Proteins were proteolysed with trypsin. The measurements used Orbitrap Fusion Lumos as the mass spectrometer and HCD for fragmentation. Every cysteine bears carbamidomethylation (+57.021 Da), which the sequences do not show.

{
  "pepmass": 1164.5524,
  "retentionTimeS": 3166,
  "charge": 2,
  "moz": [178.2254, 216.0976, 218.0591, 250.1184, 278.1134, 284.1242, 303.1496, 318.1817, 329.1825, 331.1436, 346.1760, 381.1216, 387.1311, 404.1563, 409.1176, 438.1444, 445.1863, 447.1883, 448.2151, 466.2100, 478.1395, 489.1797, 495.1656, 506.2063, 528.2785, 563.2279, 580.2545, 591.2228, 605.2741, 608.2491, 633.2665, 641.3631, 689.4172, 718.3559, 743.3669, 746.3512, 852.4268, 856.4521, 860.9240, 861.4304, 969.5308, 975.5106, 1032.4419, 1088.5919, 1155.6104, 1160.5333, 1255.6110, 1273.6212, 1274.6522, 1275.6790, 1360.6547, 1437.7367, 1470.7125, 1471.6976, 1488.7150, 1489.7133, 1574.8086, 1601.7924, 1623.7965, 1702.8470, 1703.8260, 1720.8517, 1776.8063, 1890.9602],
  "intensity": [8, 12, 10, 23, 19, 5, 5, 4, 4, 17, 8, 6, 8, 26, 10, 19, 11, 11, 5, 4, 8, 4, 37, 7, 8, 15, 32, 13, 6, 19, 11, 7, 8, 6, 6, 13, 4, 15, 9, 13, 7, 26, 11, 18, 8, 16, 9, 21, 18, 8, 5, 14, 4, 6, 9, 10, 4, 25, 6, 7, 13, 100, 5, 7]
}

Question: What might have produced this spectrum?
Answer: NYCGLPGEYWLGNDKISQLT
Estimated confidence: 99%

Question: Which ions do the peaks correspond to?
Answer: 1720.8517 y15, 495.1656 b4, 580.2545 a5, 975.5106 y9, 250.1184 a2, 608.2491 b5, 438.1444 b3, 278.1134 b2, 1088.5919 y10, 331.1436 int. CGL, 1437.7367 y12, 1703.8260 y15-NH3, 591.2228 b5-NH3, 746.3512 int. PGEYWL, 861.4304 y15^2 isotope, 216.0976 int. SQ, 447.1883 int. PGEY, 633.2665 int. PGEYW, 218.0591 int. CG, 860.9240 y15^2, 478.1395 b4-NH3, 689.4172 y6, 1702.8470 y15-H2O, 1890.9602 y17, 381.1216 int. YCG, 1623.7965 y14, 284.1242 int. PGE, 329.1825 int. ISQ

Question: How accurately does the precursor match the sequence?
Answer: The m/z calculates to 1164.5519, so the error is +0.4 ppm.

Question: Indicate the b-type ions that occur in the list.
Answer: b2, b3, b4 and b5.

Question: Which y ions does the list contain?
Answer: y6, y9, y10, y12, y14, y15 and y17.

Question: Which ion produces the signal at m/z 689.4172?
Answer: It is y6 at m/z 689.4172: the last 6 residues (KISQLT), charge 1+.